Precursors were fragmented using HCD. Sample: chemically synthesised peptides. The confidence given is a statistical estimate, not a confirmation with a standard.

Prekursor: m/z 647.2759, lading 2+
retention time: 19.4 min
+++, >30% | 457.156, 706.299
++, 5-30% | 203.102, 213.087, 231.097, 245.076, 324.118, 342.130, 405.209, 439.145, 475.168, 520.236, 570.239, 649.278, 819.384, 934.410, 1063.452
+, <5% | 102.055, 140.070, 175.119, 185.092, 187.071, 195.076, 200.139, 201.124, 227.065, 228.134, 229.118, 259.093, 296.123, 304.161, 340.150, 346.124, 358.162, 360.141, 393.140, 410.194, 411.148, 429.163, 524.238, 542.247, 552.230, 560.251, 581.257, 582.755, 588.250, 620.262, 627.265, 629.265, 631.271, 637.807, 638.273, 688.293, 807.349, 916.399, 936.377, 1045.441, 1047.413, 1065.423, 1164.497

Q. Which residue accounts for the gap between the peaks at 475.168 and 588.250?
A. They sit 113.082 apart, and that matches leucine or isoleucine (L/I) (residue mass 113.084).

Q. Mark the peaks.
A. 102.06 = a1 | 175.12 = y1 | 187.07 = internal-GE | 201.12 = internal-DL-CO | 203.10 = a2 | 213.09 = b2-H2O | 227.07 = internal-ED-H2O | 229.12 = internal-DL | 231.10 = b2 | 245.08 = internal-ED | 304.16 = y2 | 340.15 = internal-EDL-H2O | 342.13 = b3-H2O | 346.12 = internal-TED | 358.16 = internal-EDL | 360.14 = b3 | 405.21 = y3 | 410.19 = y7++ | 457.16 = b4-H2O | 475.17 = b4 | 520.24 = y4 | 560.25 = a5 | 570.24 = b5-H2O | 582.76 = y10++ | 588.25 = b5 | 627.27 = b6-H2O | 631.27 = y5-H2O | 638.27 = precursor-H2O++ | 649.28 = y5 | 688.29 = y6-H2O | 706.30 = y6 | 819.38 = y7 | 916.40 = y8-H2O | 934.41 = y8 | 1045.44 = y9-H2O | 1063.45 = y9 | 1164.50 = y10

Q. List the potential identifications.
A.
1) ETEDLGEDTER, 0.99

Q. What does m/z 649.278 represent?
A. The signal at m/z 649.278 is annotated y5: the last 5 residues (EDTER), charge 1+.